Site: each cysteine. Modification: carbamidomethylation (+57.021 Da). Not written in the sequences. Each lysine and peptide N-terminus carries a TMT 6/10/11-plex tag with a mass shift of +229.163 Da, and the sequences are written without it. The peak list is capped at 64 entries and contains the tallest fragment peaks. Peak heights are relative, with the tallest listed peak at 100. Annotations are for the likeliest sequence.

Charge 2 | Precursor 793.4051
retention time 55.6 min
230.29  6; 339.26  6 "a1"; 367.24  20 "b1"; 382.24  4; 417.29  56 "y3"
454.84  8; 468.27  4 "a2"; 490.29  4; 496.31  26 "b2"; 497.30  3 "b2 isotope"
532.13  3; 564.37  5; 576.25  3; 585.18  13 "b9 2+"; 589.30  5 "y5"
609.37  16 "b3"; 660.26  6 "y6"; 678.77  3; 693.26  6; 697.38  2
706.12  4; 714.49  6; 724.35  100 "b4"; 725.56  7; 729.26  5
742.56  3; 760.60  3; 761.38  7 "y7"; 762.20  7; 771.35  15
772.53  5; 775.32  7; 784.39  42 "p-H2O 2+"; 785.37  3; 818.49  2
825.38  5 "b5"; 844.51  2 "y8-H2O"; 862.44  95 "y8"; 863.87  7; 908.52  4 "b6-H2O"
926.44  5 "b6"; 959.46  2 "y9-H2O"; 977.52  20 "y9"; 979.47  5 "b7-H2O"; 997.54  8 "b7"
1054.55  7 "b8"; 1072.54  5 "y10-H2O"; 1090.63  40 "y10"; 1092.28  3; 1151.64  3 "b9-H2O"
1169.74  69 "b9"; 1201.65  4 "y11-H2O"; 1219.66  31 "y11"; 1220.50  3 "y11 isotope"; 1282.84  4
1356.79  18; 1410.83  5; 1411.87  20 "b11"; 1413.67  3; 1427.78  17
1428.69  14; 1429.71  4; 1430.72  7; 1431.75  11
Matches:
#1 HEIDTTAGDLER (high, 99%)
Modifications: only the fixed ones | Theoretical neutral mass: 1584.7947 Da | Backbone bonds with an ion: 10 of 11 | Protein: FMP27/BLTP2/Hobbit GFWDK motif-containing RBG unit domain-containing protein (PAPYR_8080, A0ABQ8UFG2) | Measured neutral mass: 1584.796 Da

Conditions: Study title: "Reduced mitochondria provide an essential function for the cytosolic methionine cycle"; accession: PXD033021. The material is from Paratrimastix pyriformis. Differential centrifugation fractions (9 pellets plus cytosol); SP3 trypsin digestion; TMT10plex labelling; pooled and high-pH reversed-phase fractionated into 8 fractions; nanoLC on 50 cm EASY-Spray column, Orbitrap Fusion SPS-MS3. Conditions of this sample: material: cells; tmt channels: differential centrifugation subcellular fractions (LOPIT). Enzymatic digestion was performed using trypsin. Tandem mass spectra were obtained on Orbitrap Fusion by means of CID fragmentation. Fragment masses are of low resolution, good to about 0.5 m/z.